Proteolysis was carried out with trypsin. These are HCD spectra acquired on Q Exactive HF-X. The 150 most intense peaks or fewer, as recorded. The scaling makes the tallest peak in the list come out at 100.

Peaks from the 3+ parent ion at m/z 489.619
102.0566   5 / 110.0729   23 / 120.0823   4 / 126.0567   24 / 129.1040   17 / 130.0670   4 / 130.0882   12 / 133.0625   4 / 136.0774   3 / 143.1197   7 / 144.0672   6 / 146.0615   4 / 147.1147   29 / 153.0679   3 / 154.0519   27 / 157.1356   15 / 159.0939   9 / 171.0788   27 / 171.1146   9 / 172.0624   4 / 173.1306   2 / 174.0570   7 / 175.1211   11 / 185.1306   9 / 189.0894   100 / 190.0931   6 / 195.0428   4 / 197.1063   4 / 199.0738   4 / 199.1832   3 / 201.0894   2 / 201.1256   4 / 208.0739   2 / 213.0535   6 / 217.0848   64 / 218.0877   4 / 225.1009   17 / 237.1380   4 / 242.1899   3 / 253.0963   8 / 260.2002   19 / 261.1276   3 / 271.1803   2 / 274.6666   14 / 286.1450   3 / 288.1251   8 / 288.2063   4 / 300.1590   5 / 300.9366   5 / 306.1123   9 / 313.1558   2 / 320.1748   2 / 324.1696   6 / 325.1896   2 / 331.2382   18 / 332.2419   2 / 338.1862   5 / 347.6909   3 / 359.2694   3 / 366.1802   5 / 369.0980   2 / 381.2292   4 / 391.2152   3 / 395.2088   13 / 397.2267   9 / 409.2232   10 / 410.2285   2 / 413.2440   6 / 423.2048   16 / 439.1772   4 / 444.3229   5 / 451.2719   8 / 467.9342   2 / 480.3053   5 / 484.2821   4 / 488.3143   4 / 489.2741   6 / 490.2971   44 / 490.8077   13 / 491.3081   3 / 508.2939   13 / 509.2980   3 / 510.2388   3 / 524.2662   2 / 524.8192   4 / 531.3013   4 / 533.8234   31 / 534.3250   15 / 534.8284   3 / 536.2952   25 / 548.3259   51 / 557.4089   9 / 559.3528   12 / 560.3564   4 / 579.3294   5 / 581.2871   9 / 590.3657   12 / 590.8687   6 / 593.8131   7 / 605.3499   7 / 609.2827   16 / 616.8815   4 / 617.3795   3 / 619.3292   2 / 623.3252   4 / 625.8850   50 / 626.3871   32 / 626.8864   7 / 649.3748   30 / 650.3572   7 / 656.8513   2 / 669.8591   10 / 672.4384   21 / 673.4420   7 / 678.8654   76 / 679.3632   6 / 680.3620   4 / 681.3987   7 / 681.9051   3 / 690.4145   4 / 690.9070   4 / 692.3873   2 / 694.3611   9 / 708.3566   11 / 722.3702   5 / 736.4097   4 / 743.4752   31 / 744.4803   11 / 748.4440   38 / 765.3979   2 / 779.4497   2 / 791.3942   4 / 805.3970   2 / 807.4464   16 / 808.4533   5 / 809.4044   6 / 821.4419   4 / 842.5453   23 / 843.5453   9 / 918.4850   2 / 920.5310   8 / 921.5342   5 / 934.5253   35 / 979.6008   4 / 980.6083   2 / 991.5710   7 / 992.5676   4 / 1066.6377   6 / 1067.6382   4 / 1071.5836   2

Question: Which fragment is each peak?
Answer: {"102.0566": "immonium E", "110.0729": "immonium H", "129.1040": "y1-H2O", "130.0882": "y1-NH3", "147.1147": "y1", "189.0894": "a2", "190.0931": "a2 13C", "199.0738": "b2-H2O", "217.0848": "b2", "218.0877": "b2 13C", "242.1899": "y2-H2O", "260.2002": "y2", "286.1450": "internal-VAD", "288.1251": "b3", "300.1590": "internal-ADL", "313.1558": "b6^2", "320.1748": "internal-LSH-H2O", "324.1696": "internal-SHV", "331.2382": "y3", "332.2419": "y3 13C", "338.1862": "internal-LSH", "395.2088": "internal-SHVA", "409.2232": "internal-ALSH", "410.2285": "internal-ALSH 13C", "413.2440": "internal-ADLI", "423.2048": "internal-HVAD", "444.3229": "y4", "524.8192": "y10-H2O^2", "533.8234": "y10^2", "534.3250": "y10^2 13C", "534.8284": "y10^2 13C2", "557.4089": "y5", "590.3657": "y11^2", "590.8687": "y11^2 13C", "616.8815": "y12-H2O^2", "617.3795": "y12-H2O^2 13C", "625.8850": "y12^2", "626.3871": "y12^2 13C", "626.8864": "y12^2 13C2", "672.4384": "y6", "673.4420": "y6 13C", "681.3987": "y13-H2O^2", "681.9051": "y13-H2O^2 13C", "743.4752": "y7", "744.4803": "y7 13C", "842.5453": "y8", "843.5453": "y8 13C", "979.6008": "y9", "980.6083": "y9 13C", "1066.6377": "y10", "1067.6382": "y10 13C"}

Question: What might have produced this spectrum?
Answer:
1. SEALSHVADLIALK: high
Another precursor seems to contribute: IGLDHWVTPYLR/3 at m/z 490.61, with b2 171.1146, y1 175.1211, y2 288.2063, y3 451.2719, y4 548.3259, y5 649.3748, b6 722.3702, y6 748.4440, b7 821.4419, y7 934.5253, y8 1071.5836